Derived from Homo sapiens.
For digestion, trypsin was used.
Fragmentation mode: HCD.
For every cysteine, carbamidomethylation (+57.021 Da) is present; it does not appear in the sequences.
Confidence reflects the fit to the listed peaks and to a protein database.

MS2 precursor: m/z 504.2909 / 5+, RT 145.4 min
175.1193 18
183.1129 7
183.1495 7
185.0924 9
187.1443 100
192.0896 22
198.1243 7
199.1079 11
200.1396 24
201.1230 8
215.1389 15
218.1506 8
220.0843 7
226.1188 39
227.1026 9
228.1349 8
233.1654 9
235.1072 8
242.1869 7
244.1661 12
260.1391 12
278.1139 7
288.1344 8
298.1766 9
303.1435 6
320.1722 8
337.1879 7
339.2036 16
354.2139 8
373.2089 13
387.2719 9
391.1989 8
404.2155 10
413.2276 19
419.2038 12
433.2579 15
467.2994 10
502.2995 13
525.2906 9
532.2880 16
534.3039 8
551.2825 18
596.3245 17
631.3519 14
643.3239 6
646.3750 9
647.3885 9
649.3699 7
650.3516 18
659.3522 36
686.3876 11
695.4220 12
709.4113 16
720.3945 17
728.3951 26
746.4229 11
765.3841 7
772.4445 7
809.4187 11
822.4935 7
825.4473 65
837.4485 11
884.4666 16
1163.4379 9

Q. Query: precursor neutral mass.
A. The value is 2516.418 Da, the product of (m/z − 1.00728) and 5.

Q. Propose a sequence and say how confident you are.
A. {"TLYRIPEPQKPQLKPPEDIVR": 0.99}

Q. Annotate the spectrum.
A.
175.1193: y(1)
187.1443: a(2)
215.1389: b(2)
339.2036: internal-PQL
354.2139: internal-PQK
387.2719: y(3)
413.2276: y(7)²⁺
433.2579: internal-LYR
467.2994: internal-KPQL
502.2995: y(4)
534.3039: b(4)
646.3750: y(11)²⁺
647.3885: b(5)
728.3951: y(6)
825.4473: y(7)

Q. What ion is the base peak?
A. m/z 187.1443 = a(2); the first 2 residues (TL), charge 1+, minus CO.